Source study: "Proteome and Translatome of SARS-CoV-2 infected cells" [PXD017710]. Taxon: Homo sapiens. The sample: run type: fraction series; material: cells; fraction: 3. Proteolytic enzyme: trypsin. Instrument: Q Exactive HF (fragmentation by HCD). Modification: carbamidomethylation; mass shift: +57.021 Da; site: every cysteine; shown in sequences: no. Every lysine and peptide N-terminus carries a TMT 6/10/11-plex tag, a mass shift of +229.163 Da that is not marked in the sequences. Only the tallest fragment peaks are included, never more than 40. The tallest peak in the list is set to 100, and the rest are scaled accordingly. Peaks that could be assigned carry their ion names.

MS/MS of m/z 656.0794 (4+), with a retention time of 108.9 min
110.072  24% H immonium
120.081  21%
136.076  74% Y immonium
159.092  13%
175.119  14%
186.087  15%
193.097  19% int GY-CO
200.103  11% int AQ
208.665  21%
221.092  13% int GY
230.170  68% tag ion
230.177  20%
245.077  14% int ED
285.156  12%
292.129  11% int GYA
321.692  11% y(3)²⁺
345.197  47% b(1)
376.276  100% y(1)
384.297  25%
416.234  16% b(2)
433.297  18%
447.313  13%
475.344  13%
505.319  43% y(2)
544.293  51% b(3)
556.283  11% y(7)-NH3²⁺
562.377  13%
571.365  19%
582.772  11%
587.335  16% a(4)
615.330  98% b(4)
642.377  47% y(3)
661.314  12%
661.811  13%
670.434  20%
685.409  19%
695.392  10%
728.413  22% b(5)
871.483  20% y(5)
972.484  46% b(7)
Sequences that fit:
* N(+0.98)AQAIEDMVGYAQETQHEK | 0.99
PTMs: deamidation on N1
Formula: C106[13C]8H179N27[15N]2O39S
Precursor mass error: +1.5 ppm
Backbone bonds with an ion: 10 of 18
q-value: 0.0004
Protein's organism: Homo sapiens
Observed mass: 2620.288 Da